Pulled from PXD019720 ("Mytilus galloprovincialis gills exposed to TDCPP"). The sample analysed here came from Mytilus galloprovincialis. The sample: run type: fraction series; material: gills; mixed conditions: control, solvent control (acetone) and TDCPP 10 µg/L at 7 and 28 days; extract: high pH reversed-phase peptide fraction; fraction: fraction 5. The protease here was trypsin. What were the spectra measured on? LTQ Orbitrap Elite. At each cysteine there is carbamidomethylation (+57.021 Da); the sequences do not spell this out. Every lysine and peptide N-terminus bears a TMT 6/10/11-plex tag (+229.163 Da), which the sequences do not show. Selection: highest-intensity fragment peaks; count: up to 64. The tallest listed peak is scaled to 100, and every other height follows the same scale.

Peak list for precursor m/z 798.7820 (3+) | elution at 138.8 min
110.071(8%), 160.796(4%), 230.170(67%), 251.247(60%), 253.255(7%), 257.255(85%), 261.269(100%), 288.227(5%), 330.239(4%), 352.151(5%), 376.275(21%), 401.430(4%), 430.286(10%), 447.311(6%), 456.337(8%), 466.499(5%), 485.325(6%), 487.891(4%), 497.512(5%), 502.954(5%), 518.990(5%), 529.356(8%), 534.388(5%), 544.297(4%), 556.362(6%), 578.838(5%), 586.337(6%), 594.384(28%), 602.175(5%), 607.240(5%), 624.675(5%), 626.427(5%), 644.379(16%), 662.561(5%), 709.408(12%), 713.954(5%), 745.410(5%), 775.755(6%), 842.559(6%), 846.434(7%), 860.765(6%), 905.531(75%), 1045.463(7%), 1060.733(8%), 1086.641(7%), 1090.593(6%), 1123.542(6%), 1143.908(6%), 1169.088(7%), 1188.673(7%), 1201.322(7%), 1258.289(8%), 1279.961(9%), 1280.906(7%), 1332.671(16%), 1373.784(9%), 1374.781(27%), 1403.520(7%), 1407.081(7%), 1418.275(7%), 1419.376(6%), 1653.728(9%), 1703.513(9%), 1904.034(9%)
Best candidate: SLVDCGGKVDPVDFAK
Probability: 0.99
PTMs: only the fixed ones
Elemental formula: C98[13C]12H179N22[15N]3O31S
Mass error: +0.4 ppm
Explained intensity: 33%
Precursor neutral mass: 2393.324 Da
Assigned peaks:
110.071(8%) n/a, 160.796(4%) n/a, 230.170(67%) whole tag, 251.247(60%) n/a, 253.255(7%) n/a, 257.255(85%) n/a, 261.269(100%) n/a, 288.227(5%) n/a, 330.239(4%) n/a, 352.151(5%) n/a, 376.275(21%) y1, 401.430(4%) n/a, 430.286(10%) b2, 447.311(6%) y2, 456.337(8%) n/a, 466.499(5%) n/a, 485.325(6%) n/a, 487.891(4%) n/a, 497.512(5%) n/a, 502.954(5%) n/a, 518.990(5%) n/a, 529.356(8%) b3, 534.388(5%) n/a, 544.297(4%) n/a, 556.362(6%) n/a, 578.838(5%) n/a, 586.337(6%) n/a, 594.384(28%) y3, 602.175(5%) n/a, 607.240(5%) n/a, 624.675(5%) n/a, 626.427(5%) n/a, 644.379(16%) b4, 662.561(5%) n/a, 709.408(12%) y4, 713.954(5%) n/a, 745.410(5%) b10^2, 775.755(6%) n/a, 842.559(6%) n/a, 846.434(7%) n/a, 860.765(6%) n/a, 905.531(75%) y6, 1045.463(7%) n/a, 1060.733(8%) n/a, 1086.641(7%) n/a, 1090.593(6%) n/a, 1123.542(6%) n/a, 1143.908(6%) n/a, 1169.088(7%) n/a, 1188.673(7%) n/a, 1201.322(7%) n/a, 1258.289(8%) n/a, 1279.961(9%) n/a, 1280.906(7%) n/a, 1332.671(16%) n/a, 1373.784(9%) n/a, 1374.781(27%) b9, 1403.520(7%) n/a, 1407.081(7%) n/a, 1418.275(7%) n/a, 1419.376(6%) n/a, 1653.728(9%) n/a, 1703.513(9%) n/a, 1904.034(9%) n/a